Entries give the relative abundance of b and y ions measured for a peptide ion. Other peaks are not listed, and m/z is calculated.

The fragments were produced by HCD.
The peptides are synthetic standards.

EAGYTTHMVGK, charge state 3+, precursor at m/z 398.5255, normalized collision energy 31
147.113 41 = y1 | 201.087 7 = b2 | 204.134 100 = y2 | 286.155 80 = y5++ | 303.203 54 = y3 | 336.679 49 = y6++ |
387.202 90 = y7++ | 434.243 79 = y4 | 468.734 19 = y8++ | 497.245 29 = y9++ | 571.302 94 = y5 | 672.350 51 = y6 |
773.397 64 = y7

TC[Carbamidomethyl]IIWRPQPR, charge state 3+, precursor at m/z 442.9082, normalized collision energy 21
262.086 20 = b2 | 327.196 2 = y5++ | 375.170 5 = b3 | 415.721 2 = b6++ | 420.235 12 = y6++ | 476.777 35 = y7++ |
488.254 1 = b4 | 497.283 2 = y4 | 533.319 100 = y8++ | 613.335 20 = y9++

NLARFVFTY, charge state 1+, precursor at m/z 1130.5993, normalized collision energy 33
182.081 4 = y1 | 228.134 85 = b2 | 283.129 12 = y2 | 299.171 43 = b3 | 430.197 7 = y3 | 455.272 100 = b4 |
602.341 27 = b5 | 676.334 4 = y5 | 701.409 22 = b6 | 832.435 19 = y6 | 848.478 32 = b7 | 903.472 16 = y7 |
949.525 42 = b8 | 1016.556 9 = y8

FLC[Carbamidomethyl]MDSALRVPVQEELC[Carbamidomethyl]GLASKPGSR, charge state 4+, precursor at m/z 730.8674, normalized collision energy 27
175.119 1 = y1 | 261.160 21 = b2 | 351.698 1 = y7++ | 416.225 9 = y4 | 421.190 15 = b3 | 436.751 3 = y9++ |
516.766 3 = y10++ | 544.320 2 = y5 | 547.760 2 = b9++ | 573.308 3 = y11++ | 576.630 3 = y16+++ | 597.294 3 = b10++ |
631.352 6 = y6 | 637.830 2 = y12++ | 667.258 1 = b5 | 695.354 2 = b12++ | 699.381 6 = y19+++ | 702.389 9 = y7 |
723.060 6 = y20+++ | 752.071 15 = y21+++ | 766.380 6 = y14++ | 790.413 32 = y22+++ | 834.093 37 = y23+++ | 835.748 3 = b22+++ |
864.441 11 = y16++ | 872.495 5 = y9 | 887.437 100 = y24+++ | 888.426 70 = b15++ | 913.975 2 = y17++ | 925.131 8 = y25+++ |
1032.526 5 = y10 | 1127.602 2 = y21++ | 1145.609 2 = y11 | 1193.581 1 = b10

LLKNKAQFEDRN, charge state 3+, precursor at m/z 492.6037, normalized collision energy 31
133.061 1 = y1 | 227.175 9 = b2 | 289.162 8 = y2 | 334.726 1 = b6++ | 340.654 1 = y5++ | 404.189 11 = y3 |
469.313 2 = b4 | 504.249 11 = y8++ | 533.231 15 = y4 | 561.270 29 = y9++ | 597.408 1 = b5 | 625.318 100 = y10++ |
668.445 1 = b6 | 680.300 28 = y5 | 681.860 36 = y11++ | 808.358 18 = y6 | 879.396 29 = y7 | 1007.490 11 = y8 |
1121.533 10 = y9

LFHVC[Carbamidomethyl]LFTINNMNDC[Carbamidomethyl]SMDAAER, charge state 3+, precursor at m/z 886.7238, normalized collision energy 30
175.119 27 = y1 | 304.162 11 = y2 | 375.199 19 = y3 | 398.219 28 = b3 | 446.236 56 = y4 | 497.287 25 = b4 |
509.763 9 = b8++ | 561.263 37 = y5 | 657.318 22 = b5 | 680.348 23 = b11++ | 692.303 30 = y6 | 770.402 35 = b6 |
779.335 59 = y7 | 917.470 40 = b7 | 939.366 68 = y8 | 1018.518 47 = b8 | 1054.393 58 = y9 | 1131.602 11 = b9 |
1168.436 100 = y10 | 1245.645 7 = b10 | 1359.688 8 = b11 | 1413.519 6 = y12

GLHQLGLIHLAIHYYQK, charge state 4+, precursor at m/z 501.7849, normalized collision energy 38
147.113 67 = y1 | 171.113 13 = b2 | 275.171 44 = y2 | 308.172 100 = b3 | 369.682 34 = y5++ | 391.545 29 = y9+++ |
426.224 6 = y6++ | 429.240 3 = y10+++ | 436.230 89 = b4 | 438.235 80 = y3 | 461.743 11 = y7++ | 468.614 2 = b13+++ |
485.285 86 = b9++ | 518.285 17 = y8++ | 541.827 43 = b10++ | 549.314 89 = b5 | 577.346 69 = b11++ | 586.814 40 = y9++ |
601.298 85 = y4 | 606.336 83 = b6 | 633.888 15 = b12++ | 643.356 2 = y10++ | 702.417 19 = b13++ | 719.420 67 = b7 |
728.409 3 = y12++ | 738.357 46 = y5 | 832.504 49 = b8 | 851.441 17 = y6 | 922.478 40 = y7 | 969.563 7 = b9 |
1035.562 23 = y8 | 1082.647 3 = b10 | 1153.684 4 = b11 | 1172.621 4 = y9 | 1266.768 6 = b12

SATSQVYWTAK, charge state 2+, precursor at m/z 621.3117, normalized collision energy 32
147.113 85 = y1 | 159.076 64 = b2 | 218.150 37 = y2 | 319.198 60 = y3 | 505.277 40 = y4 | 668.340 100 = y5 |
767.409 88 = y6 | 982.499 30 = y8 | 1083.547 38 = y9